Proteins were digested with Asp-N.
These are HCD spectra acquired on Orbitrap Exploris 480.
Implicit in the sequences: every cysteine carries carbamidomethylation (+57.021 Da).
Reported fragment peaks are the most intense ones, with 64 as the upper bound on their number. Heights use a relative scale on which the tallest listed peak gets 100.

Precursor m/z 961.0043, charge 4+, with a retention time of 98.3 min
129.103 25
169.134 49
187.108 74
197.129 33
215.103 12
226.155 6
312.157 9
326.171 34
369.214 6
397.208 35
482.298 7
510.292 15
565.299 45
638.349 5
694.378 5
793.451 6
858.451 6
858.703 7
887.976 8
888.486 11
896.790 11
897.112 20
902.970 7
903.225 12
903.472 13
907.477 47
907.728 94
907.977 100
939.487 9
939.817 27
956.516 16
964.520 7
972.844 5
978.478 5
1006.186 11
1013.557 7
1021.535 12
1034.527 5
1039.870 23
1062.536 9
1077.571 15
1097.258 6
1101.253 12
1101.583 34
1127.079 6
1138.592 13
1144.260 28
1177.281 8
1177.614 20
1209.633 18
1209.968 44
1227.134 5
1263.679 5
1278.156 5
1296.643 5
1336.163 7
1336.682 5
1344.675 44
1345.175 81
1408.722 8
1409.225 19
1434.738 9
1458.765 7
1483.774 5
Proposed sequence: DVPVEALTTVKPYCNEIHAQAQLWLKRDPKASY 90%
Formula: C173H270N46O51S
Theoretical neutral mass: 3839.9669 Da
Share of listed intensity explained: 74%
Cleavages seen: 14 of 32
Measured neutral mass: 3839.988 Da
Stretches of unproven order: D1-V2, A6-L7, T9-V10, P12-N15, E16-I17, A19-L23, W24-L25, K26-D28, P29-Y33
Fragment assignments: y31++++ 2nd isotope (907.977); y31++++ isotope (907.728); y22++ isotope (1345.175); a2+ (187.108); y31++++ (907.477); y5+ (565.299); y22++ (1344.675); y31+++ isotope (1209.968); int(PVEA) (397.208); y28+++ isotope (1101.583); int(PVE) (326.171); y29+++ (1144.260); y23+++ isotope (939.817); y26+++ (1039.870); y30+++ isotope (1177.614); y23++ isotope (1409.225); y31+++ (1209.633); y16++ (956.516); y18++ (1077.571); int(PVEAL) (510.292); b2+ (215.103); y28+++ (1101.253); y22+++ (896.790); y25+++ (1006.186); b3+ (312.157); y23+++ (939.487); y23++ (1408.722); y30+++ (1177.281); y15++ (887.976); y22-NH3++ (1336.163); y8+ (964.520); y10+ (1263.679)